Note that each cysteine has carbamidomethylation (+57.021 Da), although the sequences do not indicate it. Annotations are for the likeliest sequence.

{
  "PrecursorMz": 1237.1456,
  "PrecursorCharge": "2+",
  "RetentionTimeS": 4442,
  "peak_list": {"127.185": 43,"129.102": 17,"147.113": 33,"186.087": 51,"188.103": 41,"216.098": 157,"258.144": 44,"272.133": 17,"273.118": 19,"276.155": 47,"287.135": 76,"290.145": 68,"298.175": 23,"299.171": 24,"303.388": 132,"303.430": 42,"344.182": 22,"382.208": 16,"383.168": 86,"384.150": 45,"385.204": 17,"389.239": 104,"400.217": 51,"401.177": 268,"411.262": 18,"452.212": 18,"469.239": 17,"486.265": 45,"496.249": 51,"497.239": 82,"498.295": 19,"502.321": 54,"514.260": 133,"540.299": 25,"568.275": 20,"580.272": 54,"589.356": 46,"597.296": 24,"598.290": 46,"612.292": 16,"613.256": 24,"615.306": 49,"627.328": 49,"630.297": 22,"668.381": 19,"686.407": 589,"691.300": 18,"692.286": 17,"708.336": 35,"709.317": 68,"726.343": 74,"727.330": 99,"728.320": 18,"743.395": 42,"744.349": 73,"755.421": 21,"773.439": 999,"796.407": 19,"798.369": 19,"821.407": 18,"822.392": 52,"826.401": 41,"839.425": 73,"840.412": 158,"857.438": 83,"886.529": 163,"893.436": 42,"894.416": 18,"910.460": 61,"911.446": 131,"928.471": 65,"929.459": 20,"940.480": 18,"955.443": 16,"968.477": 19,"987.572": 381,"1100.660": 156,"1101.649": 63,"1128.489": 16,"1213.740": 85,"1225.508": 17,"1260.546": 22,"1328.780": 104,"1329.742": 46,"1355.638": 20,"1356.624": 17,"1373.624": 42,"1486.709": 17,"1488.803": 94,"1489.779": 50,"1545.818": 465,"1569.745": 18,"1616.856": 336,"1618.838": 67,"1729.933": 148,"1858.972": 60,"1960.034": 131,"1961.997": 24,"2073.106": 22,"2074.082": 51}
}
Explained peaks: y1 +K at 147.113; y2 +E at 276.155; y3 +L at 389.239; y4 +L at 502.321; y5 +S at 589.356; y6 +P at 686.407; y7 +S at 773.439; y8 +I at 886.529; y9 +T at 987.572; y10 +L at 1100.660; y11 +L at 1213.740; y12 +D at 1328.780; y13 +C at 1488.803; y14 +G at 1545.818; y15 +A at 1616.856; y16 +L at 1729.933; y17 +E at 1858.972; y18 +T at 1960.034; y19 +I at 2073.106; b2 +NT at 216.098; b3 +G at 273.118; b4 +Q at 401.177; b5 +I at 514.260; b6 +T at 615.306; b7 +E at 744.349; b8 +L at 857.438; b9 +A at 928.471; b12 +GCD at 1260.546; b13 +L at 1373.624; b14 +L at 1486.709; y1-H2O at 129.102; y2-H2O at 258.144; y7-H2O at 755.421; b4-H2O at 383.168; b4-NH3 at 384.150; b5-H2O at 496.249; b5-NH3 at 497.239; b6-H2O at 597.296; b6-NH3 at 598.290; b7-H2O at 726.343; b7-NH3 at 727.330; b8-H2O at 839.425; b8-NH3 at 840.412; b9-H2O at 910.460; b9-NH3 at 911.446; b10-NH3 at 968.477; b11-NH3 at 1128.489; b13-H2O at 1355.638; b13-NH3 at 1356.624; b15-H2O at 1569.745; a2 at 188.103; a5 at 486.265; int(GQ) at 186.087; int(TGQ) at 287.135; int(ISP) at 298.175; int(GQI) at 299.171; int(ITE) at 344.182; int(ISPS) at 385.204; int(TGQI) at 400.217; int(PSLL) at 411.262; int(PSLLE) at 540.299
Possible peptides:
#1 NTGQITELAGCDLLTISPSLLEK: confident, 99%
Elemental formula: C106H181N27O38S; Calculated monoisotopic mass: 2472.2782 Da; Precursor error: -0.6 ppm; Share of listed intensity explained: 83%; Cleavages seen: 21 of 22; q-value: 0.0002; Order not fixed by the main ion series: N1-T2

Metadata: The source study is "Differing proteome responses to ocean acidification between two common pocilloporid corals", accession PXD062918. The material is from Stylophora pistillata. Proteolysis was carried out with trypsin. How were the ions fragmented? By HCD.